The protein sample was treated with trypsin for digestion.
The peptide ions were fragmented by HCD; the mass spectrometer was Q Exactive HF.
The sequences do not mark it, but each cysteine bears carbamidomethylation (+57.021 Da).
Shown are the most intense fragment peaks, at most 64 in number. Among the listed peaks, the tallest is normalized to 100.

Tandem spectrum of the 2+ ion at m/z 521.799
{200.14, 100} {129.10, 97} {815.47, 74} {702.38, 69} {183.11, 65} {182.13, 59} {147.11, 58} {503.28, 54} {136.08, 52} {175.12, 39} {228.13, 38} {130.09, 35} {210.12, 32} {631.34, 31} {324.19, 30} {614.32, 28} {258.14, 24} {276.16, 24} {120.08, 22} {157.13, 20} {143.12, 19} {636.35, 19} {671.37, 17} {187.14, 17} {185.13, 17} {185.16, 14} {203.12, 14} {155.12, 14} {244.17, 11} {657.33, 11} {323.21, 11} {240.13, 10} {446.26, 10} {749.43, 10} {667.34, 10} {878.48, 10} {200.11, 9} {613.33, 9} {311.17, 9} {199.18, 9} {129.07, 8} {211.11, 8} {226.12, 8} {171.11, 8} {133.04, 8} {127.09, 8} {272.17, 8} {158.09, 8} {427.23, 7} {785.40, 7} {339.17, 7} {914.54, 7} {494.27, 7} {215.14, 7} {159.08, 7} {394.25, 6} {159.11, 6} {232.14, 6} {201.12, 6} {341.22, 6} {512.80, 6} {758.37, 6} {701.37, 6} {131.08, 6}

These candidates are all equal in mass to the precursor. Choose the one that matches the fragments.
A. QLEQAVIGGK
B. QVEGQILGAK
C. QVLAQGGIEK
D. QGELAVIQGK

C, QVLAQGGIEK.

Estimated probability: 99%
Peak labels: 129.10 y1-18, 130.09 y1-17, 143.12 internal GI-28, 147.11 y1, 157.13 internal LA-28, 171.11 internal GI, 185.13 internal LA, 200.14 a2, 210.12 b2-18, 211.11 b2-17, 228.13 b2, 258.14 y2-18, 276.16 y2, 323.21 b3-18, 324.19 b3-17, 341.22 b3, 394.25 b4-18, 446.26 y4, 503.28 y5, 512.80 prec-18^2, 613.33 y6-18, 614.32 y6-17, 631.34 y6, 636.35 b7-18, 702.38 y7, 749.43 b8-18, 815.47 y8, 878.48 b9-18, 914.54 y9